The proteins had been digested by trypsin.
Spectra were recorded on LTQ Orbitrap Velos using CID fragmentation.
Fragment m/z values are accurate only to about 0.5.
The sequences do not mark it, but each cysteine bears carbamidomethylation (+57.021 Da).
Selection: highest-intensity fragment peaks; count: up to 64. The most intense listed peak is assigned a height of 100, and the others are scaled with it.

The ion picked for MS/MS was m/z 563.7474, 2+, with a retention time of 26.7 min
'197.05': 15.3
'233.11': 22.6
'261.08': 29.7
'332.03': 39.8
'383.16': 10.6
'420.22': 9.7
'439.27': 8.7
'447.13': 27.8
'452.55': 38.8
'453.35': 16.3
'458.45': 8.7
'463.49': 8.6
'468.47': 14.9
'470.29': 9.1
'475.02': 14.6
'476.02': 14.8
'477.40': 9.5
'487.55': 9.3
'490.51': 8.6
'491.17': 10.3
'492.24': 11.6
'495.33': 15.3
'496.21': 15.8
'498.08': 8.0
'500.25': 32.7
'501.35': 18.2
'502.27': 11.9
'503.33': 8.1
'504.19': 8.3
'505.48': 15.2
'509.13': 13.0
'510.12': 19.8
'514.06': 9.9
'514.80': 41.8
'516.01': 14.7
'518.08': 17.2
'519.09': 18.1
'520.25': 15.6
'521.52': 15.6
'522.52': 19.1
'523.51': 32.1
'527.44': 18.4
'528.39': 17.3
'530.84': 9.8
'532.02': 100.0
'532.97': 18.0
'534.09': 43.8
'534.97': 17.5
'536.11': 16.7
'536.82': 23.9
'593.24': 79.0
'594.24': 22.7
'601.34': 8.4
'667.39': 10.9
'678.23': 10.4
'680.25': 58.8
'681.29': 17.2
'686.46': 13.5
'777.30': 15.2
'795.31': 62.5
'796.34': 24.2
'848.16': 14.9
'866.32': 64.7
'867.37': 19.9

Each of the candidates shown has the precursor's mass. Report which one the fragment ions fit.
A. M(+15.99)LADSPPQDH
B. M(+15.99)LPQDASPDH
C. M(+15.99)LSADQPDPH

The peptide is M(+15.99)LADSPPQDH (A). Matched b and y ions per candidate: 10 for A, 4 for B and 5 for C.

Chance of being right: 0.99
Annotation:
593.24,y5+
866.32,y8+
795.31,y7+
680.25,y6+
534.09,b5+
332.03,b3+
261.08,b2+
447.13,b4+
796.34,y7+ M+1
594.24,y5+ M+1
233.11,a2+
867.37,y8+ M+1
534.97,b5+ M+1
681.29,y6+ M+1
496.21,y4+
777.30,y7-H2O+